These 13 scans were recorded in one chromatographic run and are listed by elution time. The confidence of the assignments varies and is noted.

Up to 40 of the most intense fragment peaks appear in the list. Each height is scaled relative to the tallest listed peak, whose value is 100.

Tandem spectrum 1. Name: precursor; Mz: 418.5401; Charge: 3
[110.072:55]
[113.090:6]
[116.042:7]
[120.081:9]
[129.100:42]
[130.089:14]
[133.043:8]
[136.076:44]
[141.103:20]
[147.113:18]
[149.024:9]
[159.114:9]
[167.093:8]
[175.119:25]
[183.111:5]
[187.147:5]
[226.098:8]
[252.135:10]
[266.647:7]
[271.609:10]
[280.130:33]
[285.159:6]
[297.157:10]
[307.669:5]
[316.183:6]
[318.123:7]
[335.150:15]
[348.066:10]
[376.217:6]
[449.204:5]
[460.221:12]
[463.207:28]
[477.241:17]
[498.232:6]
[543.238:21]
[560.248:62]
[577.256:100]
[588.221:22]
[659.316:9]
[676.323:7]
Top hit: QK(cam)YTVNQC(cam)R - tentative; else (cam)-QKYTVNQC(cam)R - speculative
Fragment assignments (top candidate): y1 = 175.12; y2 = 335.15; y3 = 463.21; y4 = 577.26; y5 = 676.32; b3 = 477.24; y2-NH3 = 318.12; b2-NH3 = 297.16; b3-NH3 = 460.22; imm. C(cam) = 133.04; imm. Y = 136.08

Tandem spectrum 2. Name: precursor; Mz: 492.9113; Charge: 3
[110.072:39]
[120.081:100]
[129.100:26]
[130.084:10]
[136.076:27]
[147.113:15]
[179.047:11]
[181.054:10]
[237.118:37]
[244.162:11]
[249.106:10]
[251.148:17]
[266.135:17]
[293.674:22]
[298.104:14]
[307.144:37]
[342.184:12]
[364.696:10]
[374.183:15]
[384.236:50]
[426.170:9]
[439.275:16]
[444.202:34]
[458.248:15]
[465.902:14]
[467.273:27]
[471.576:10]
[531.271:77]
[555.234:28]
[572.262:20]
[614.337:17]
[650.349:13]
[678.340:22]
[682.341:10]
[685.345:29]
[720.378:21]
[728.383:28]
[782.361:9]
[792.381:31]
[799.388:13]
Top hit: (cam)-RLGM(ox)FNIQHC(cam)K - fair
Fragment assignments: y1 = 147.11; y2 = 307.14; y3 = 444.20; y4 = 572.26; y5 = 685.35; y6 = 799.39; b3 = 384.24; b4 = 531.27; b5 = 678.34; b6 = 792.38; y4-NH3 = 555.23; y6-NH3 = 782.36; b4-CH4SO = 467.27; b5-CH4SO = 614.34; b6-CH4SO = 728.38; a5 = 650.35; precursor-CH4SO 3+ = 471.58; imm. H = 110.07; imm. F = 120.08

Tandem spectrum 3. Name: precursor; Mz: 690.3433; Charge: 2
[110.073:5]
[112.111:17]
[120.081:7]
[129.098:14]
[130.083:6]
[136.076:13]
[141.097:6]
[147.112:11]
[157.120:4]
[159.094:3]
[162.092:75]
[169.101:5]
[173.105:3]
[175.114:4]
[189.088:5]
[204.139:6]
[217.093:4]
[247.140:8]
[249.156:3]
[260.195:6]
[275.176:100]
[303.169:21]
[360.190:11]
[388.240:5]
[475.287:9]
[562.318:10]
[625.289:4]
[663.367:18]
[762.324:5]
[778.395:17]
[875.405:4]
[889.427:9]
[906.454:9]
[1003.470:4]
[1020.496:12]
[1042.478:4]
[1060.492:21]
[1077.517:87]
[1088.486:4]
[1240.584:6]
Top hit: (+26)-IYGNQDTSSQLK - fair
Fragment assignments: y1 = 147.11; y2 = 260.20; y4 = 475.29; y5 = 562.32; y6 = 663.37; y7 = 778.40; y8 = 906.45; y9 = 1020.50; y10 = 1077.52; y11 = 1240.58; b2 = 303.17; b3 = 360.19; y8-NH3 = 889.43; y9-NH3 = 1003.47; y10-NH3 = 1060.49; a1 = 112.11; a2 = 275.18; internal TS = 189.09; imm. Y = 136.08

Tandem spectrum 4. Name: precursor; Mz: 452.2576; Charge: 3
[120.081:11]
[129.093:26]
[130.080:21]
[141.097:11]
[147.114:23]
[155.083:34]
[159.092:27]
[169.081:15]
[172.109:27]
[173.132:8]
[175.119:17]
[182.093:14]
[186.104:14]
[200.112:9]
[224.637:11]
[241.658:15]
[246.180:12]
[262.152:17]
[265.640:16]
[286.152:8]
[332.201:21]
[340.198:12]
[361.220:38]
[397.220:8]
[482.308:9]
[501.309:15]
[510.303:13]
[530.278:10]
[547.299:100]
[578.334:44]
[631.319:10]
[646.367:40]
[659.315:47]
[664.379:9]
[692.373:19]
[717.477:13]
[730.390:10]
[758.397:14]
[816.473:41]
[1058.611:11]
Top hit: QAPGK(cam)GLVWVSR - fair
Fragment assignments: y1 = 175.12; y2 = 262.15; y3 = 361.22; y4 = 547.30; y5 = 646.37; y7 = 816.47; y9 = 1058.61; y10 2+ = 578.33; y4-NH3 = 530.28; y4-NH3 2+ = 265.64; b2-H2O = 182.09; b7-NH3 = 692.37; a2 = 172.11; internal PG = 155.08; internal VW = 286.15; internal PGK(cam) = 340.20; internal PGK(cam)G = 397.22; internal PGK(cam)GL = 510.30; imm. W = 159.09

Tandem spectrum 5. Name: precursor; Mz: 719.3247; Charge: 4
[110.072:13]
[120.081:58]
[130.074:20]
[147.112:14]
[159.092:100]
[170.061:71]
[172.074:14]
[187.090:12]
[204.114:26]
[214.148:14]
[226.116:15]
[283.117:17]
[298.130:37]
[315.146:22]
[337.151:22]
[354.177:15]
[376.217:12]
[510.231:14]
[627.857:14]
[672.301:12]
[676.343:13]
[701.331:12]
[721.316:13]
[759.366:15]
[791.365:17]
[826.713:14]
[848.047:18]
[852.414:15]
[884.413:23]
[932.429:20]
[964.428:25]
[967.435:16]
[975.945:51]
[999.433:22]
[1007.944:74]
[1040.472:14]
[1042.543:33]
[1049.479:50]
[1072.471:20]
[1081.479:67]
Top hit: WQQGNVFSC(cam)SVM(ox)HEALH(cam)NHYTQK - speculative; else WQQGNVFSC(cam)SVM(ox)H(cam)EALHNHYTQK - speculative; else WQQGNVFSC(cam)SVM(ox)HEALHNH(cam)YTQK - speculative
Fragment assignments (top candidate): y1 = 147.11; y3 = 376.22; y5 = 676.34; y5 3+ = 226.12; y12 2+ = 791.37; y14 2+ = 884.41; y15 2+ = 964.43; y16 2+ = 1007.94; y16 3+ = 672.30; y17 2+ = 1081.48; y17 3+ = 721.32; b2 = 315.15; y7-NH3 = 967.44; y12-CH4SO 2+ = 759.37; y14-CH4SO 2+ = 852.41; y15-CH4SO 2+ = 932.43; y16-CH4SO 2+ = 975.95; y16-NH3 2+ = 999.43; y17-CH4SO 2+ = 1049.48; y17-H2O 2+ = 1072.47; imm. H = 110.07; imm. F = 120.08; imm. W = 159.09

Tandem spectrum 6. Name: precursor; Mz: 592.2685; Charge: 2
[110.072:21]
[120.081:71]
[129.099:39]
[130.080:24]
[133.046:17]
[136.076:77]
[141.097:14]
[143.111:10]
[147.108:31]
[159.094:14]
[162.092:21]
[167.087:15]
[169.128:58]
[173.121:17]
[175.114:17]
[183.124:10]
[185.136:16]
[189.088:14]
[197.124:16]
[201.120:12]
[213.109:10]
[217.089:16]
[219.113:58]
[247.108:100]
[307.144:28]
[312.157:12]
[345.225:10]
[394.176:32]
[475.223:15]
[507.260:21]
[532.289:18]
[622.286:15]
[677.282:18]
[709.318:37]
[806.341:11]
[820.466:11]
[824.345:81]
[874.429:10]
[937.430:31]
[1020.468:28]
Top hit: (+26)-YGLDSDLSC(cam)K - tentative
Fragment assignments: y2 = 307.14; y3 = 394.18; y4 = 507.26; y5 = 622.29; y6 = 709.32; y7 = 824.35; y8 = 937.43; b2 = 247.11; b4 = 475.22; b6 = 677.28; y7-H2O = 806.34; a1 = 162.09; a2 = 219.11; imm. Y = 136.08

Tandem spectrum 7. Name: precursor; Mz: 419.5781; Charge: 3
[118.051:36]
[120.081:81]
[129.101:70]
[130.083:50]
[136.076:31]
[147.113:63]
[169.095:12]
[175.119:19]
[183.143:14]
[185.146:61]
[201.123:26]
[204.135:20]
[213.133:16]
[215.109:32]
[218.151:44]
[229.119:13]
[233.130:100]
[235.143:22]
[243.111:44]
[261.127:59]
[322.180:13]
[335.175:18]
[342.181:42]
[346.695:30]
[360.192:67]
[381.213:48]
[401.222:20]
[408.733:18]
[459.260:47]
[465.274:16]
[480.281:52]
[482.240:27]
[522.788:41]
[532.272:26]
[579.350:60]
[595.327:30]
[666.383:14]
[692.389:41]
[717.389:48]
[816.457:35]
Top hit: IVDLVK(cam)ELDR - tentative
Fragment assignments: y1 = 175.12; y4 = 532.27; y5 = 717.39; y6 = 816.46; y6 2+ = 408.73; y7 2+ = 465.27; y8 2+ = 522.79

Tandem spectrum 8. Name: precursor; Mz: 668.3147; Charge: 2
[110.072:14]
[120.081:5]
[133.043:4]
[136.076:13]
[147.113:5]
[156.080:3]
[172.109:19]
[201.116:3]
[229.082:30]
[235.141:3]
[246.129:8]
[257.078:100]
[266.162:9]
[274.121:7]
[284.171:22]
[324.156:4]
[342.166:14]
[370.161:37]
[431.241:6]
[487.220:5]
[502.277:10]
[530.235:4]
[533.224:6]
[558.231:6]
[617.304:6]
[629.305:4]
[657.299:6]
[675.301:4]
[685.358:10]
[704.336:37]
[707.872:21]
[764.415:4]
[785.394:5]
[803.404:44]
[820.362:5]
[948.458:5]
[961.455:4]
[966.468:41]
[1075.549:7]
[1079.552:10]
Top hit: (+26)-DDLYVSDAFHK - good
Theoretical neutral mass: 1334.6143 Da; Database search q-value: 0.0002
Fragment assignments: y1 = 147.11; y2 = 284.17; y3 = 431.24; y4 = 502.28; y5 = 617.30; y6 = 704.34; y7 = 803.40; y8 = 966.47; y9 = 1079.55; b2 = 257.08; b3 = 370.16; b4 = 533.22; y2-H2O = 266.16; y7-H2O = 785.39; y8-H2O = 948.46; a2 = 229.08; a3 = 342.17; imm. H = 110.07; imm. F = 120.08; imm. Y = 136.08

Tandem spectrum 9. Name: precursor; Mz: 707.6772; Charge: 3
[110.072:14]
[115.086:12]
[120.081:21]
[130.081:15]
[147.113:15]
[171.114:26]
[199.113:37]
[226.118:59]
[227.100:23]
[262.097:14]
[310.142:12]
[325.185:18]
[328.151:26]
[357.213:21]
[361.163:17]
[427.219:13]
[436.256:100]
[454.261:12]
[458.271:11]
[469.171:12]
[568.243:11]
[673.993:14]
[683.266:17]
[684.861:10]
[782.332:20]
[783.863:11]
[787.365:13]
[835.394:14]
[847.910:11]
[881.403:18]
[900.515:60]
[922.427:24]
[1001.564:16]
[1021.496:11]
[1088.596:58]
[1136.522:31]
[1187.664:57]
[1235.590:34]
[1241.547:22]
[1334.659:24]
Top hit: TPEVTC(cam)VVVDVSHEDPE(-h2o)VK - fair; else TPEVTC(cam)VVVDVSHED(-h2o)PEVK - speculative; else TPEVTC(cam)VVVDVSHE(-h2o)DPEVK - speculative
Fragment assignments (top candidate): y1 = 147.11; y3 = 357.21; y7 = 835.39; y8 = 922.43; y9 = 1021.50; y10 = 1136.52; y11 = 1235.59; y12 = 1334.66; y15 2+ = 847.91; y18 3+ = 673.99; b3 = 328.15; b4 = 427.22; b7 = 787.37; y4-H2O = 436.26; b3-H2O = 310.14; a2 = 171.11; internal SHED = 469.17; imm. H = 110.07

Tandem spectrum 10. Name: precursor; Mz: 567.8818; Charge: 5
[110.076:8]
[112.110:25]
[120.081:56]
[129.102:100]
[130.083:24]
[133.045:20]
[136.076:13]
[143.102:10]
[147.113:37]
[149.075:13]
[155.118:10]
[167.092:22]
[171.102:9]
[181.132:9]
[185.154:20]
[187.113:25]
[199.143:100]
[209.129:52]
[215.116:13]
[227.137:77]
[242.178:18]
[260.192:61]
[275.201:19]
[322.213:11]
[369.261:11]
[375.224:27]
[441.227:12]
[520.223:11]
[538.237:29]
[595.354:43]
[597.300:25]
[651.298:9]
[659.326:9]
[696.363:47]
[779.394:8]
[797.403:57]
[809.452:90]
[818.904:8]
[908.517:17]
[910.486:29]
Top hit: LVRPEVDVMC(cam)TAFHDNEETFLK(cam)K - speculative; else LVRPEVDVMC(cam)TAFH(cam)DNEETFLKK - speculative
Fragment assignments (top candidate): y1 = 147.11; y10 2+ = 659.33; y13 2+ = 818.90; b3 = 369.26; b5 = 595.35; b7 = 809.45; b8 = 908.52; y1-H2O = 129.10; imm. F = 120.08

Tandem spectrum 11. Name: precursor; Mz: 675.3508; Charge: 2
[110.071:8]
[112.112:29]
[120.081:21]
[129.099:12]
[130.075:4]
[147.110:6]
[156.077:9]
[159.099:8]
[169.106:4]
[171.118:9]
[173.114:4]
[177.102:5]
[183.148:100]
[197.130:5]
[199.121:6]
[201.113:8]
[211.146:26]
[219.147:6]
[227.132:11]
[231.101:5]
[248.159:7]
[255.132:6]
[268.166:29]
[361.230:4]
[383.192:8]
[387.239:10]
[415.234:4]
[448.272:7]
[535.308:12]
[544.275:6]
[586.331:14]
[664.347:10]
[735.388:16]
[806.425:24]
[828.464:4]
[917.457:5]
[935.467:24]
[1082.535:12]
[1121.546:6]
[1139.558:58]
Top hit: (+26)-ALGFEAAESSLTK - fair
Fragment assignments: y1 = 147.11; y2 = 248.16; y4 = 448.27; y5 = 535.31; y6 = 664.35; y7 = 735.39; y8 = 806.43; y9 = 935.47; y10 = 1082.54; y11 = 1139.56; b2 = 211.15; b3 = 268.17; b4 = 415.23; b5 = 544.28; y9-H2O = 917.46; y11-H2O = 1121.55; a2 = 183.15; a4 = 387.24; imm. F = 120.08

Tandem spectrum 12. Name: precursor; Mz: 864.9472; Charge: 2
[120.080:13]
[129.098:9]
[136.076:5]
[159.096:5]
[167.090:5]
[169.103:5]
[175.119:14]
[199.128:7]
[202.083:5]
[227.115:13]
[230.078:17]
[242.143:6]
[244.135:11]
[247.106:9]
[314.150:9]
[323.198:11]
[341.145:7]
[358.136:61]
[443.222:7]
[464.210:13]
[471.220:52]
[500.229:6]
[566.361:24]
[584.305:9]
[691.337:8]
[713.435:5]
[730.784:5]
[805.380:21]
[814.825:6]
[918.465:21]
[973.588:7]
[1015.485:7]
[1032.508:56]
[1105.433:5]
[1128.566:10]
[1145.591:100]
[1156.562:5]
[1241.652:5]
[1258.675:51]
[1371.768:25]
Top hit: (cam)-GDQLILNLNNISSDR - fair; else GD(cam)QLILNLNNISSDR - speculative
Fragment assignments (top candidate): y1 = 175.12; y4 = 464.21; y6 = 691.34; y7 = 805.38; y8 = 918.47; y9 = 1032.51; y10 = 1145.59; y11 = 1258.68; y12 = 1371.77; b2 = 230.08; b3 = 358.14; b4 = 471.22; b5 = 584.31; y9-NH3 = 1015.49; y10-NH3 = 1128.57; y11-NH3 = 1241.65; a2 = 202.08; a4 = 443.22

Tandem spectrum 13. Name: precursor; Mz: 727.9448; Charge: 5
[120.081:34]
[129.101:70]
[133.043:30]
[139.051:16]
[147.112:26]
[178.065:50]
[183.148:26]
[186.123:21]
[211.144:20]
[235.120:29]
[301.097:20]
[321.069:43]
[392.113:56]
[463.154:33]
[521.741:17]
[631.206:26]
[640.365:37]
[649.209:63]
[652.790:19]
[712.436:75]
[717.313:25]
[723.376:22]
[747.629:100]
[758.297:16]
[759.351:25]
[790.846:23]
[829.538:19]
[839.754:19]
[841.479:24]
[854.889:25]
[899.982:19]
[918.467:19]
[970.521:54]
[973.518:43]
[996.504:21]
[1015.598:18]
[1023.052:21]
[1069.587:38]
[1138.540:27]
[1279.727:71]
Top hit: C(cam)C(cam)AAADPH(cam)EC(cam)YAKVFDEFKPLVEEPQNLIK - speculative; else C(cam)C(cam)AAADPHEC(cam)YAK(cam)VFDEFKPLVEEPQNLIK - speculative
Fragment assignments (top candidate): y1 = 147.11; y6 = 712.44; y7 = 841.48; y8 = 970.52; y9 = 1069.59; y11 = 1279.73; y11 2+ = 640.37; y15 2+ = 899.98; y16 2+ = 973.52; y17 2+ = 1023.05; y24 3+ = 996.50; b2 = 321.07; b6 = 649.21; y1-H2O = 129.10; a1 = 133.04; internal PL-CO = 183.15; internal PL = 211.14; imm. F = 120.08

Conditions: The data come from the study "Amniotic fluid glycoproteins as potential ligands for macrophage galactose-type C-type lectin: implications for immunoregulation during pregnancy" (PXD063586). Taxon: Homo sapiens. The study tests whether human amniotic fluid glycoproteins bind the macrophage galactose-type C-type lectin (MGL, CLEC10A), a possible immunoregulatory route during pregnancy. Amniotic fluid proteins were isolated by MGL pull-down and by the GalNAc-binding lectins WFL and VVL, and identified by LC-MS/MS. MGL-isolated proteins were also separated by gel into fractions. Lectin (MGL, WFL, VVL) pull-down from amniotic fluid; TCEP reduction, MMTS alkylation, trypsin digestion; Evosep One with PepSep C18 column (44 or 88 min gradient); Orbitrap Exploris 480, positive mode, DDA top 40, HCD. The sample: material: amniotic fluid. Cleavage enzyme: trypsin. Measurements were performed with Orbitrap Exploris 480 as the instrument.